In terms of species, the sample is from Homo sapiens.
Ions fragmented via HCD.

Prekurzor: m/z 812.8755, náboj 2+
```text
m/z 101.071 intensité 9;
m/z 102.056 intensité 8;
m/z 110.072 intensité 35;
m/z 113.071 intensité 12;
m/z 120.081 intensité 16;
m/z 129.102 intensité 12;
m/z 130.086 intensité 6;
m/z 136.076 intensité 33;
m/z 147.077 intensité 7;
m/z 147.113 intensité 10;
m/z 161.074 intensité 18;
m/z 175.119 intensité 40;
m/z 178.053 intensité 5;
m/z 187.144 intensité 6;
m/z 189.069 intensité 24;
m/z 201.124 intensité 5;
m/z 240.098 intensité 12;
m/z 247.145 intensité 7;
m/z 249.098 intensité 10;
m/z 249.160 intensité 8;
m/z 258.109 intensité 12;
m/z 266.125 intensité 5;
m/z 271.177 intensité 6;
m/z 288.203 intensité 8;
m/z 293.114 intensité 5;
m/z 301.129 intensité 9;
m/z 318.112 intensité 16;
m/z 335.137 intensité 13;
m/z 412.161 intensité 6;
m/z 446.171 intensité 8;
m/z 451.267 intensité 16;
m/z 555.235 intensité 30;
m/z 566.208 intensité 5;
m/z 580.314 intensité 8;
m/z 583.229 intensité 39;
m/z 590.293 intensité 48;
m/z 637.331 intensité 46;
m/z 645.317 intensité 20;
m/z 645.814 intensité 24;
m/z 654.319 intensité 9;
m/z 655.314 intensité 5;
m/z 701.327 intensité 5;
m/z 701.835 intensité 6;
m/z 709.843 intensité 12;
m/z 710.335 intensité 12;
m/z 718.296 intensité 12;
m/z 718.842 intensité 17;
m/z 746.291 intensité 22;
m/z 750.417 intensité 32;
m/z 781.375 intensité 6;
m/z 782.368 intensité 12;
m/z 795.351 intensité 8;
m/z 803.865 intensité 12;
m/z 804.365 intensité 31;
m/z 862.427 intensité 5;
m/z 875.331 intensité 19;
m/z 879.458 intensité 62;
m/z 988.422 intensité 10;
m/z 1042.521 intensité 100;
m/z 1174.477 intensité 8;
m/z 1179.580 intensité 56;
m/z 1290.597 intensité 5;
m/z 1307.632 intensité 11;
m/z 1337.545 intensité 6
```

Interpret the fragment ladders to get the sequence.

From precursor m/z 812.8755 and charge 2+, the neutral mass comes to 1623.736 Da.

y series, C-terminal end first, starting from the mass of water plus a proton (19.018):
y1 175.119: +156.101 = R
y2 288.203: +113.084 = L/I
y3 451.267: +163.064 = Y
y4 580.314: +129.047 = E
y5 637.331: +57.017 = G
y6 750.417: +113.086 = L/I
y7 879.458: +129.041 = E
y8 1042.521: +163.063 = Y
y9 1179.580: +137.059 = H
y10 1307.632: +128.052 = Q
The gap from the last y ion to the whole peptide (MH+) is 317.11, which corresponds to possibly M + W

b ions read from the N-terminal end; the starting point is a proton (1.007):
b2 189.069: +188.062 = possibly G + M, or S + T
b3 318.112: +129.043 = E
b4 446.171: +128.059 = Q
b5 583.229: +137.058 = H
b6 746.291: +163.062 = Y
b7 875.331: +129.040 = E
b8 988.422: +113.091 = L/I
b10 1174.477: +186.055 = possibly A + D, or E + G
b11 1337.545: +163.068 = Y
Taking water and the last b ion from MH+ leaves 269.19 = possibly L/I + R

These singly charged ions give only part of the sequence: [188.062 Da]EQHYELGEYLR. Read L as L or I.

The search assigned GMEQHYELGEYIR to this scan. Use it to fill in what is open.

188.062: GM, 188.062 by calculation
Peptide mass: 1623.735 Da (calculated).

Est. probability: 0.99
Marked peaks: 101.071 immonium Q, 102.056 immonium E, 110.072 immonium H, 136.076 immonium Y, 161.074 a2, 175.119 y1, 189.069 b2, 240.098 internal EQ-H2O, 258.109 internal EQ, 266.125 internal QH, 271.177 y2-NH3, 288.203 y2, 293.114 internal YE, 301.129 internal HY, 318.112 b3, 446.171 b4, 451.267 y3, 555.235 a5, 566.208 b5-NH3, 580.314 y4, 583.229 b5, 590.293 y9(2+), 637.331 y5, 645.317 y10-H2O(2+), 645.814 y10-NH3(2+), 654.319 y10(2+), 709.843 y11-H2O(2+), 710.335 y11-NH3(2+), 718.296 a6, 718.842 y11(2+), 746.291 b6, 750.417 y6, 803.865 precursor-H2O(2+), 804.365 precursor-NH3(2+), 862.427 y7-NH3, 875.331 b7, 879.458 y7, 988.422 b8, 1042.521 y8, 1174.477 b10, 1179.580 y9, 1307.632 y10, 1337.545 b11